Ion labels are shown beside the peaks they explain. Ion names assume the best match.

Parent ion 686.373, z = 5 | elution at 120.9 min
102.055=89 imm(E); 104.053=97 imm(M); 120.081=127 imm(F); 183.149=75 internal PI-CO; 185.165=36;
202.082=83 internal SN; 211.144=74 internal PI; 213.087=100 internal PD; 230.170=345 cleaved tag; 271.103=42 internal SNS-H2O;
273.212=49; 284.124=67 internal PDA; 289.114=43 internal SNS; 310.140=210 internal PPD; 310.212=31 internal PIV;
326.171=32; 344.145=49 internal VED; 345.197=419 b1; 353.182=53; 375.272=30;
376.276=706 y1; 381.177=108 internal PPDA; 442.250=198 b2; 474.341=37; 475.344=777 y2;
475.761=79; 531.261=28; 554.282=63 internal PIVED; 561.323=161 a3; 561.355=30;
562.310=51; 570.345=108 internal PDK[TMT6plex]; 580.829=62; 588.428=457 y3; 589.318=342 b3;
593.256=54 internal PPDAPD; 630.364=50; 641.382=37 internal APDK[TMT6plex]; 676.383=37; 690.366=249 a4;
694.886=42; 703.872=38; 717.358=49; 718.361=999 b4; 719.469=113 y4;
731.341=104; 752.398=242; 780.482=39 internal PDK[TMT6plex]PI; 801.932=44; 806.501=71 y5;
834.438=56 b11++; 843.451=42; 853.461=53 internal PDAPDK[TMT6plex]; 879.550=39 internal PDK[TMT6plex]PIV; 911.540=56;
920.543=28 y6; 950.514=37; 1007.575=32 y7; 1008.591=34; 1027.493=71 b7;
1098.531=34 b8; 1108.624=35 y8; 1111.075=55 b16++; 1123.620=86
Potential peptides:
1. [TMT6plex]-DPFEPPDAPDK[TMT6plex]PIVEDVTSNSMLVK[TMT6plex] [secure]
Modified residues: a TMT 6/10/11-plex tag on the N-terminus, a TMT 6/10/11-plex tag on K11 and a TMT 6/10/11-plex tag on K25 | Bond coverage: 16 of 24 | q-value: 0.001 | Taxon: Mus musculus | Residues whose order the peaks leave open: P5-D7, P9-K11, P12-D16

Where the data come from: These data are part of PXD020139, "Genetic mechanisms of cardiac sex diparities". The sample derives from Mus musculus. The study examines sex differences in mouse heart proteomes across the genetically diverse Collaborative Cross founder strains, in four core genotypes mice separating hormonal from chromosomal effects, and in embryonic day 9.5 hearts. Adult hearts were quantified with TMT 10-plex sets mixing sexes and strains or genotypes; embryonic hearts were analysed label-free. Sample conditions: material: heart; mixed conditions: sexes and strains or genotypes in one TMT set; fraction: 3. Digest: trypsin. Mass spectrometer Q Exactive HF, fragmentation HCD.